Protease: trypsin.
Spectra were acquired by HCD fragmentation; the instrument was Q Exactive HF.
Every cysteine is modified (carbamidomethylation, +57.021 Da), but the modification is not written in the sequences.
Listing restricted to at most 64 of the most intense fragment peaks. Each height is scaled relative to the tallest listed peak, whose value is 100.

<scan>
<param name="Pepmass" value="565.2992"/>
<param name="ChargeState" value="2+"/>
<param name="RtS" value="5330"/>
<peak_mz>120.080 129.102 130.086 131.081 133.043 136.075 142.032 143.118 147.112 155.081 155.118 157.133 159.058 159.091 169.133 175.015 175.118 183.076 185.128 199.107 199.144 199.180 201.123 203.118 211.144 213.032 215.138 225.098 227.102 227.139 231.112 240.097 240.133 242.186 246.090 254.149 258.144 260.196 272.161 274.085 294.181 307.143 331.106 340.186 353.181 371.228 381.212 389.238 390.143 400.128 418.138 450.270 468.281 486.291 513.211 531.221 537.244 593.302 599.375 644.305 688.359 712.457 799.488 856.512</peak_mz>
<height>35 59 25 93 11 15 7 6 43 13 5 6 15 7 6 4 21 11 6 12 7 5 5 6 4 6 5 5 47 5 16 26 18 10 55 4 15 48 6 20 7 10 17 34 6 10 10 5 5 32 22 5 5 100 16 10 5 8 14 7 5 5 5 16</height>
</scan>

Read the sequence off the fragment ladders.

Neutral precursor mass: 1128.584 Da, from m/z 565.2992 at charge 2+.

y series read C-terminus first; origin at water plus a proton (19.018):
y1 147.112: +128.094 = K
y2 260.196: +113.084 = L/I
y3 389.238: +129.042 = E
y4 486.291: +97.053 = P
y5 599.375: +113.084 = L/I
y6 712.457: +113.082 = L/I
y7 799.488: +87.031 = S
y8 856.512: +57.024 = G
Remaining mass between the last y ion and MH+: 273.08 = a stretch that the mass alone does not identify

b ions, from the N-terminus, starting at a proton (1.007):
b(n) 274.085: +273.078 = a stretch that the mass alone does not identify
b(n) 331.106: +57.021 = G
b(n) 418.138: +87.032 = S
b(n) 531.221: +113.083 = L/I
b(n) 644.305: +113.084 = L/I

That gives <273.078>GSLLPELK; these steps do not settle the rest. Each L may be isoleucine.

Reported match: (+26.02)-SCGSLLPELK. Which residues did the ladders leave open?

(+26.02)-SC(+57.02) weighs 273.078, for the gap of 273.078.
The whole peptide comes to 1128.585 Da, against 1128.584 measured.

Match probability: 90%
Assigned peaks:
129.102  y1-H2O
130.086  y1-NH3
133.043  imm(C(cam))
147.112  y1
199.107  int PE-CO
201.123  int SL
211.144  int LP
227.102  int PE
240.133  int GSL-H2O
242.186  y2-H2O
246.090  a2
258.144  int GSL
260.196  y2
274.085  b2
331.106  b3
340.186  int LPE
371.228  y3-H2O
389.238  y3
390.143  a4
400.128  b4-H2O
418.138  b4
468.281  y4-H2O
486.291  y4
513.211  b5-H2O
531.221  b5
599.375  y5
644.305  b6
712.457  y6
799.488  y7
856.512  y8